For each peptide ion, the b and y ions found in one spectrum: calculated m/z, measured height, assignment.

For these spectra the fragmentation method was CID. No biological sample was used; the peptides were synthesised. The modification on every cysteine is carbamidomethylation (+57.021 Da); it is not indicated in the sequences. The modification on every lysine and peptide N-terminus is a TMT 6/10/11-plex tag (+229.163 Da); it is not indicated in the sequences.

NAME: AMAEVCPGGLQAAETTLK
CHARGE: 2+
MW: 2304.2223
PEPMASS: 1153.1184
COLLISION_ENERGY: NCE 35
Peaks
376.276 ... 12 = y1
432.248 ... 13 = b2
489.360 ... 9 = y2
503.285 ... 17 = b3
590.407 ... 7 = y3
630.872 ... 3 = y10^2
632.328 ... 64 = b4
691.455 ... 18 = y4
707.909 ... 6 = y12^2
731.396 ... 47 = b5
787.924 ... 2 = y13^2
820.498 ... 13 = y5
891.535 ... 86 = y6
962.572 ... 20 = y7
988.479 ... 3 = b7
1003.018 ... 2 = y17^2
1045.501 ... 5 = b8
1090.631 ... 15 = y8
1102.522 ... 10 = b9
1203.715 ... 5 = y9
1215.606 ... 13 = b10
1260.736 ... 8 = y10
1317.758 ... 9 = y11
1343.665 ... 10 = b11
1414.810 ... 100 = y12
1485.739 ... 7 = b13
1574.841 ... 39 = y13
1614.782 ... 9 = b14
1673.909 ... 13 = y14
1715.829 ... 4 = b15
1802.952 ... 6 = y15
1816.877 ... 2 = b16
1873.989 ... 4 = y16
1929.961 ... 4 = b17
$$$$

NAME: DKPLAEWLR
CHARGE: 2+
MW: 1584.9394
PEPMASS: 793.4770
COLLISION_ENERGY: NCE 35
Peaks
345.197 ... 6 = b1
456.800 ... 2 = b4^2
474.282 ... 12 = y3
492.318 ... 2 = b5^2
556.839 ... 8 = b6^2
603.325 ... 1 = y4
621.382 ... 100 = y8^2
649.879 ... 9 = b7^2
674.362 ... 4 = y5
702.455 ... 6 = b2
706.421 ... 8 = b8^2
884.499 ... 11 = y7
912.592 ... 2 = b4
983.629 ... 3 = b5
1112.672 ... 12 = b6
1241.757 ... 7 = y8
1298.751 ... 3 = b7
1411.835 ... 6 = b8
$$$$

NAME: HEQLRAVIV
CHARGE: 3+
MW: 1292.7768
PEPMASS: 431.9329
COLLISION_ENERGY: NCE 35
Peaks
231.170 ... 3 = y2
312.669 ... 3 = b3^2
367.229 ... 3 = b1
482.780 ... 1 = b6^2
532.314 ... 42 = b7^2
588.856 ... 100 = b8^2
670.461 ... 1 = y6
$$$$

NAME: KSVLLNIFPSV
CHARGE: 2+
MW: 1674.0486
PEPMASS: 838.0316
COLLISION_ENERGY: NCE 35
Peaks
302.171 ... 7 = y3
449.239 ... 5 = y4
500.352 ... 4 = b5^2
557.373 ... 31 = b6^2
587.428 ... 1 = b1
613.915 ... 88 = b7^2
687.450 ... 100 = b8^2
735.976 ... 3 = b9^2
773.529 ... 3 = b3
779.492 ... 8 = b10^2
789.451 ... 2 = y7
886.613 ... 3 = b4
999.697 ... 6 = b5
1113.740 ... 5 = b6
1226.824 ... 14 = b7
1373.892 ... 28 = b8
$$$$

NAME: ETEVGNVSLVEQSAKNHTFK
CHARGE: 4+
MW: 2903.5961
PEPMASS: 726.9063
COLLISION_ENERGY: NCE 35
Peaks
359.213 ... 5 = b1
376.276 ... 40 = y1
435.268 ... 15 = y7^3
460.260 ... 5 = b2
464.278 ... 5 = y8^3
523.344 ... 50 = y2
549.979 ... 15 = y10^3
583.002 ... 15 = y11^3
589.303 ... 25 = b3
616.879 ... 25 = y6^2
620.696 ... 15 = y12^3
624.392 ... 45 = y3
649.707 ... 45 = y13^3
652.398 ... 45 = y7^2
682.730 ... 20 = y14^3
688.371 ... 55 = b4
695.914 ... 70 = y8^2
739.751 ... 35 = y16^3
745.393 ... 25 = b5
759.943 ... 30 = y9^2
761.451 ... 40 = y4
772.774 ... 10 = y17^3
794.760 ... 30 = b18^3
815.788 ... 40 = y18^3
824.465 ... 100 = y10^2
843.783 ... 15 = b19^3
849.471 ... 10 = y19^3
859.436 ... 60 = b6
873.999 ... 80 = y11^2
875.494 ... 25 = y5
930.541 ... 40 = y12^2
958.504 ... 25 = b7
974.057 ... 70 = y13^2
1015.562 ... 10 = b15^2
1023.591 ... 5 = y14^2
1045.536 ... 15 = b8
1072.584 ... 15 = b16^2
1141.113 ... 5 = b17^2
1158.620 ... 10 = b9
1257.689 ... 5 = b10
$$$$

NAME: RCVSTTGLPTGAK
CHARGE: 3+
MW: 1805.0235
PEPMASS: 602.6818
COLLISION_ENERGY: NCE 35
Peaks
273.655 ... 1 = b2^2
303.195 ... 1 = y4^2
351.721 ... 35 = y5^2
376.276 ... 18 = y1
386.271 ... 1 = b1
408.263 ... 2 = y6^2
417.229 ... 2 = b5^2
447.313 ... 15 = y2
467.753 ... 4 = b6^2
487.298 ... 5 = y8^2
496.263 ... 61 = b7^2
504.334 ... 42 = y3
546.302 ... 1 = b2
552.805 ... 98 = b8^2
581.337 ... 12 = y10^2
605.382 ... 6 = y4
651.856 ... 10 = b10^2
680.366 ... 8 = b11^2
702.435 ... 100 = y5
715.885 ... 11 = b12^2
815.519 ... 4 = y6
872.540 ... 3 = y7
934.498 ... 1 = b6
973.588 ... 2 = y8
991.519 ... 11 = b7
1104.603 ... 35 = b8
$$$$

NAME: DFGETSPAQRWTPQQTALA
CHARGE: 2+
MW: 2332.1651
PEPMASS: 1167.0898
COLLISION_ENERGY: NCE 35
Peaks
345.197 ... 5 = b1
492.266 ... 3 = b2
549.287 ... 3 = b3
650.344 ... 2 = y11^2
678.330 ... 13 = b4
728.394 ... 10 = y7
779.377 ... 7 = b5
803.397 ... 2 = b12^2
851.923 ... 2 = b13^2
866.409 ... 13 = b6
915.952 ... 10 = b14^2
963.462 ... 2 = b7
979.982 ... 22 = b15^2
994.995 ... 3 = y18^2
1015.521 ... 2 = y9
1030.505 ... 17 = b16^2
1034.499 ... 5 = b8
1066.024 ... 67 = b17^2
1122.566 ... 100 = b18^2
1299.680 ... 3 = y11
1318.659 ... 5 = b10
1467.770 ... 17 = y13
1504.738 ... 5 = b11
1554.802 ... 8 = y14
1605.786 ... 35 = b12
1655.850 ... 10 = y15
1830.897 ... 3 = b14
1841.914 ... 3 = y17
1988.982 ... 13 = y18
$$$$